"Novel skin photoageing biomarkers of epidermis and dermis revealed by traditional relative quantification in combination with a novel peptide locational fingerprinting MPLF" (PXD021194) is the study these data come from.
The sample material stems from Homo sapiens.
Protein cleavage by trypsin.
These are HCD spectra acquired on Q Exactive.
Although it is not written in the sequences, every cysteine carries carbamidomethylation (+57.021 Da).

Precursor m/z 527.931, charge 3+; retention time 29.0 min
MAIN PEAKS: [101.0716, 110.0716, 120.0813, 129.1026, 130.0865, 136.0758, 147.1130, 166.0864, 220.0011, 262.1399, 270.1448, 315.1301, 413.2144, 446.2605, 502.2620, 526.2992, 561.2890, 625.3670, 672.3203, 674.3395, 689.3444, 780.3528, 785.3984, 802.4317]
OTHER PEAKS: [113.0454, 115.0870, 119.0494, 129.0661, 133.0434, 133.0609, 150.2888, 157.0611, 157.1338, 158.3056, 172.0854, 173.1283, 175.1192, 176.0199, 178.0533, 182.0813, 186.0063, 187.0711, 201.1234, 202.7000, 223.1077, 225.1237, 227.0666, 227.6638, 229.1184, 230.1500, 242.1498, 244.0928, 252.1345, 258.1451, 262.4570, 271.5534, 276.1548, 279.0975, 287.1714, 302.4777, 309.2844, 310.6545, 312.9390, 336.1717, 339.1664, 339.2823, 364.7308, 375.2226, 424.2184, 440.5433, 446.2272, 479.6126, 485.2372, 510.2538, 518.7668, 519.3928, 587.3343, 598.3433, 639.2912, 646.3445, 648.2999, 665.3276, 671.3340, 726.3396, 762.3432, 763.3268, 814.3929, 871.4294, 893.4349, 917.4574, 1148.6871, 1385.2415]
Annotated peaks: y1 +K (147.1130); y2 +D (262.1399); y3 +I (375.2226); y4 +A (446.2605); y5 +D (561.2890); y6 +Q (689.3444); y7 +I (802.4317); y8 +D (917.4574); b2 +KT (230.1500); b3 +G (287.1714); b5 +SQ (502.2620); b6 +Y (665.3276); b7 +D (780.3528); b8 +I (893.4349); y1-H2O (129.1026); y1-NH3 (130.0865); y6-H2O (671.3340); y6-NH3 (672.3203); y6-H2O++ (336.1717); y7-NH3 (785.3984); b3-NH3 (270.1448); b5-NH3 (485.2372); b7-H2O (762.3432); b7-NH3 (763.3268); internal DA (187.0711); internal DI-CO (201.1234); internal DI (229.1184); internal IQ (242.1498); internal QD (244.0928); internal YD (279.0975); internal QDA (315.1301); immonium Q (101.0716); immonium Y (136.0758)
Possible peptides:
- KTGSQYDIQDAIDK (prob. 0.99)
Chemical formula: C67H108N18O26
Calculated monoisotopic mass: 1580.7682 Da
Backbone bonds with an ion: 11 of 13
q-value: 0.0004
Protein match: Desmoplakin (DSP, P15924)
Species: Homo sapiens
Order taken from the database: K1-T2, S4-Q5